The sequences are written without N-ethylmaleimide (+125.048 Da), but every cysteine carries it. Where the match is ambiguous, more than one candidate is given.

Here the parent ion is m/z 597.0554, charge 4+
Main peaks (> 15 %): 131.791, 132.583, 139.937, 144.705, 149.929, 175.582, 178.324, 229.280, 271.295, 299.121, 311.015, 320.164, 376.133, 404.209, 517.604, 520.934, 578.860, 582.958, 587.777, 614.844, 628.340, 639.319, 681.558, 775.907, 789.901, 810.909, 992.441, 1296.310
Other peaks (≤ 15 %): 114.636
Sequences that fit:
#1 RELTGAHPSRPSTSTPAPTEHR | uncertain
Precursor neutral mass: 2384.192 Da
Ions assigned: 320.16 y5^2; 404.21 y7^2; 628.34 b6; 639.32 y5; 789.90 b15^2; 810.91 y15^2

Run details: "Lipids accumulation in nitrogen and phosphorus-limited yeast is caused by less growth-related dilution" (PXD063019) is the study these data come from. Organisms in this study: Yarrowia lipolytica and Rhodotorula toruloides. Recorded for this sample: strain: IFO0880; material: cells; method: label-free data-dependent acquisition, Orbitrap Fusion Lumos. Digested with trypsin. Note that fragmentation was by HCD.